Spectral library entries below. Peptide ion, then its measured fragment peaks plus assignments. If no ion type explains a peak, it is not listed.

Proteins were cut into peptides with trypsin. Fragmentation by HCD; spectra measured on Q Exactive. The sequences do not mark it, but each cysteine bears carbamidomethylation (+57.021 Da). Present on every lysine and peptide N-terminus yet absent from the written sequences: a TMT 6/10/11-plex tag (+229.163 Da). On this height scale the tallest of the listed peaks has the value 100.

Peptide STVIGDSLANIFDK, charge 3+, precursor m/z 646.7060
120.08 25 F immonium
173.13 7 int(TV-CO)
183.11 7 int(TV-H2O)
186.09 13 int(AN)
201.12 6 int(TV)
230.17 44 tag ion
242.08 15 int(GDS-H2O)
260.09 6 int(GDS)
286.14 10 int(IGD)
299.17 5 int(LAN)
317.20 4 b1
376.28 78 y1
418.25 12 b2
489.32 6 a3
491.30 49 y2
517.32 55 b3
630.40 45 b4
638.37 100 y3
687.43 11 b5
751.46 12 y4
802.45 36 b6
865.50 15 y5
871.47 42 b7-H2O
889.48 54 b7
919.51 4 y6-NH3
936.54 6 y6
984.55 5 b8-H2O
1002.57 10 b8
1073.61 7 b9
1187.65 9 b10
Match probability: 0.99

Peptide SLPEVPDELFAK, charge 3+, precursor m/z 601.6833
102.06 11 E immonium
120.08 64 F immonium
169.13 8 int(VP-CO)
183.15 5 int(LP-CO)
185.09 21 int(PD-CO)
197.13 8 int(VP)
211.14 4 int(LP)
213.09 65 int(PD)
230.17 72 tag ion
245.08 7 int(DE)
317.20 24 b1
342.13 61 int(PDE)
376.28 100 y1
402.29 9 a2
430.29 46 b2
447.31 83 y2
455.21 8 int(PDEL)
594.38 67 y3
628.39 15 a4
656.38 87 b4
707.47 14 y4
727.46 18 a5
755.45 67 b5
836.51 5 y5
951.53 6 y6
967.53 8 b7
1048.59 5 y7
1096.57 12 b8
Match probability: 0.99

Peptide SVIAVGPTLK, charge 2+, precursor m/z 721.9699
155.08 4 int(GP)
230.17 100 tag ion
289.21 7 a1
317.20 28 b1
376.28 40 y1
388.27 13 a2
416.27 32 b2
489.36 10 y2
501.36 6 a3
529.35 28 b3
572.40 3 y3-H2O
600.39 39 b4
687.46 15 y4
699.46 21 b5
744.48 35 y5
756.48 10 b6
843.55 12 y6
914.59 13 y7
954.58 3 b8
1027.67 8 y8
1126.74 4 y9
Match probability: 0.99

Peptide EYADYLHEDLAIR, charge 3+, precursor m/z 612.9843
102.06 2 E immonium
110.07 100 H immonium
112.09 3 R-NH3 immonium
136.08 60 Y immonium
157.13 2 int(LA-CO)
158.09 8 y1-NH3
175.12 44 y1
185.13 3 int(LA)
230.17 18 tag ion
239.11 4 int(HE-CO)
249.10 2 int(HE-H2O)
251.15 3 int(LH)
267.11 7 int(HE)
271.18 7 y2-NH3
288.20 16 y2
300.16 2 int(DLA)
331.22 3 a1
342.21 2 y3-NH3
358.16 2 int(EDL)
359.21 9 b1
359.24 4 y3
382.14 4 int(HED)
427.23 23 y7²⁺
472.33 26 y4
522.28 6 b2
587.35 17 y5
593.32 6 b3
683.31 8 b9²⁺
698.39 2 y6-H2O
708.34 63 b4
716.40 30 y6
843.41 6 a5
853.45 22 y7
871.41 29 b5
956.49 3 a6
966.54 3 y8
984.49 14 b6
Match probability: 0.99

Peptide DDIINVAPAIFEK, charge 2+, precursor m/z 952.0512
102.06 8 E immonium
120.08 43 F immonium
169.10 10 int(AP)
171.11 3 int(VA)
228.13 3 int(IN)
230.17 100 tag ion
282.18 3 int(PAI)
345.20 8 b1
376.28 52 y1
460.22 50 b2
505.32 9 y2
545.31 3 a3
573.31 22 b3
652.39 10 y3
658.39 3 a4
686.39 14 b4
765.47 3 y4
800.44 26 b5
899.50 20 b6
933.56 25 y6
970.54 15 b7
1004.60 16 y7
1103.66 7 y8
1217.70 8 y9
1330.78 4 y10
Match probability: 0.99